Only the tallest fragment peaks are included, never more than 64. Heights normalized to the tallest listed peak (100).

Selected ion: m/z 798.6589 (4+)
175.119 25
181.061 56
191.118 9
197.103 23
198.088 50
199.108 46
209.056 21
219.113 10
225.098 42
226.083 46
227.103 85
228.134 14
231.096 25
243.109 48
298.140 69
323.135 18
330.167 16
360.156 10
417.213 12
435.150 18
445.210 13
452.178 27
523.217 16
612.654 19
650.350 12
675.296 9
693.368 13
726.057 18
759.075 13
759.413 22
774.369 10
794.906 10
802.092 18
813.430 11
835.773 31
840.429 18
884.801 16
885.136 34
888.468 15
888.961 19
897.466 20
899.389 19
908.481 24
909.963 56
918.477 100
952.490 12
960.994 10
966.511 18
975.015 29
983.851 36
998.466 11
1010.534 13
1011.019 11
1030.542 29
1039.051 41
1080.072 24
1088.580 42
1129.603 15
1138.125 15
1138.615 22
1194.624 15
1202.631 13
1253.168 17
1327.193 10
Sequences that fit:
- QNPEAFTEVVQLPNHFSNRYYNRLVR, probable, 90%
Mods: none
Elemental formula: C143H215N43O41
Monoisotopic mass: 3190.6061 Da
Cleavages seen: 11 of 25
Protein match: Stanniocalcin-1 (STC1, A0A9L0SBT2)
Precursor neutral mass: 3190.606 Da
Order not fixed by the main ion series: Q1-N2, P3-E4, P13-V25
Interpreted peaks: 175.119: y1 +R; 918.477: y14^2; 612.654: y14^3; 975.015: y15^2 +L; 650.350: y15^3; 1039.051: y16^2 +Q; 1088.580: y17^2 +V; 726.057: y17^3; 1138.125: y18^2 +V; 759.075: y18^3; 1202.631: y19^2 +E; 802.092: y19^3; 1253.168: y20^2 +T; 835.773: y20^3; 884.801: y21^3 +F; 908.481: y22^3 +A; 983.851: y24^3 +PE; 243.109: b2 +QN; 966.511: y7-NH3; 909.963: y14-NH3^2; 1030.542: y16-NH3^2; 1080.072: y17-NH3^2; 1129.603: y18-NH3^2; 225.098: b2-H2O; 226.083: b2-NH3; 323.135: b3-NH3; 452.178: b4-NH3; 523.217: b5-NH3; 899.389: b8-H2O; 998.466: b9-H2O; 191.118: AF-CO internal; 199.108: PE-CO internal; 219.113: AF internal; 227.103: PE internal; 228.134: VQ internal; 231.096: TE internal; 298.140: PEA internal; 330.167: TEV internal; 445.210: PEAF internal; 675.296: PEAFTE internal; 759.413: y18^3 13C; 885.136: y21^3 13C

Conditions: The sample was sourced from Equus caballus. Digest: trypsin. The spectra were recorded with HCD fragmentation.